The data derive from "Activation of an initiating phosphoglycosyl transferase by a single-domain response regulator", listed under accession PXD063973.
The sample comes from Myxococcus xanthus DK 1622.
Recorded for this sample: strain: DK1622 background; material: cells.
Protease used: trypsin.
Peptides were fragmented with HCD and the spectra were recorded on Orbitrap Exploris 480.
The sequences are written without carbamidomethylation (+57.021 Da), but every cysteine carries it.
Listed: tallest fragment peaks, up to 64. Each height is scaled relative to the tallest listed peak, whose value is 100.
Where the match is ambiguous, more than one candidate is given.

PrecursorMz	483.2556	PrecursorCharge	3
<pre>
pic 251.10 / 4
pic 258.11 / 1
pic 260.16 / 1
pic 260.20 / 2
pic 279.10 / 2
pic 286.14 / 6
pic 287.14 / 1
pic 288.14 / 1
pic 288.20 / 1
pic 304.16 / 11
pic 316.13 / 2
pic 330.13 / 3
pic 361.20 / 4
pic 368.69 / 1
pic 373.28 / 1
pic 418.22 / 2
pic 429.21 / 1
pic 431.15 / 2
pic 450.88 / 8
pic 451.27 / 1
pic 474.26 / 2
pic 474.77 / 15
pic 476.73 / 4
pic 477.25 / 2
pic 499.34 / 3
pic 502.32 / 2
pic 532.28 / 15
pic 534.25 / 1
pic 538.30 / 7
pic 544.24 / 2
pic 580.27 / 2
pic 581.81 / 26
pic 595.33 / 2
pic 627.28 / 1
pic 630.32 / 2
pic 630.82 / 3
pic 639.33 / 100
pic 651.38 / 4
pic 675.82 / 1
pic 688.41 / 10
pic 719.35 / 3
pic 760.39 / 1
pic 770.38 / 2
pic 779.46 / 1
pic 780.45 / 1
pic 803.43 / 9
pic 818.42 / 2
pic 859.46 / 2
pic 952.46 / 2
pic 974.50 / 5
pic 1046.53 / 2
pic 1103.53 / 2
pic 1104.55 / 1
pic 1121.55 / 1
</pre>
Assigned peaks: y10++ at 639.33, y9++ at 581.81, y8++ at 532.28, y7++ at 474.77, y2 at 304.16, b3 at 286.14, y10-NH3++ at 630.82, internal DVD at 330.13, y5-NH3 at 719.35, y8-NH3 at 1046.53, prec-H2O+++ at 477.25, y4 at 580.27, y6-NH3 at 818.42, y10-H2O++ at 630.32, y6++ at 418.22, y5++ at 368.69
Peptide call: GLDVDLVRFEER (99%)
Elemental formula: C63H102N18O21
Intensity explained: 66%
Backbone bonds with an ion: 8 of 11
Protein: Alanine--tRNA ligase (alaS, Q1D084)
Location: 428-439
Taxon: Myxococcus xanthus